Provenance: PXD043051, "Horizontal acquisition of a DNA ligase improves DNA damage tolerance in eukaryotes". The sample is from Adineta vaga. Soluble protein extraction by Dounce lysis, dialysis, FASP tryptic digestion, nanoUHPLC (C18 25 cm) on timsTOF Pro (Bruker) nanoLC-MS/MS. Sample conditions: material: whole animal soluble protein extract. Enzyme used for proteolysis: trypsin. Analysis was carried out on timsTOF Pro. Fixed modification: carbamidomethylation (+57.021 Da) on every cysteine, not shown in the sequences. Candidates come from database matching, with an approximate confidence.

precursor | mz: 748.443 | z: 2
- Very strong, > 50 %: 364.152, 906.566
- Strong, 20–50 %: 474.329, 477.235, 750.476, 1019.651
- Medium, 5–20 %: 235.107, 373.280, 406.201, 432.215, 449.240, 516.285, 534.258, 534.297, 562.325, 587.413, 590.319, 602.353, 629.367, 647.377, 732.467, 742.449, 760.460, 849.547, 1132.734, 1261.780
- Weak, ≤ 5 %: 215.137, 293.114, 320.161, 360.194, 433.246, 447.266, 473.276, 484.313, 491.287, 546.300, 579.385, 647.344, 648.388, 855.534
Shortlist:
  AYELLGVYLTLLK, 99%
Mods: none
Elemental formula: C73H118N14O19
Theoretical neutral mass: 1494.8698 Da
Explained intensity: 79%
Bond coverage: 9 of 12
Order taken from the database: A1-Y2, L11-K13
What each peak is:
b2: 235.107
int. YE: 293.114
int. GVY: 320.161
b3: 364.152
y3: 373.280
int. YEL: 406.201
int. LGVY: 433.246
a4: 449.240
y4: 474.329
b4: 477.235
int. YLTL: 491.287
a5: 562.325
y5: 587.413
b5: 590.319
b6: 647.344
y6-H2O: 732.467
y6: 750.476
y7: 849.547
y8: 906.566
y9: 1019.651
y10: 1132.734
y11: 1261.780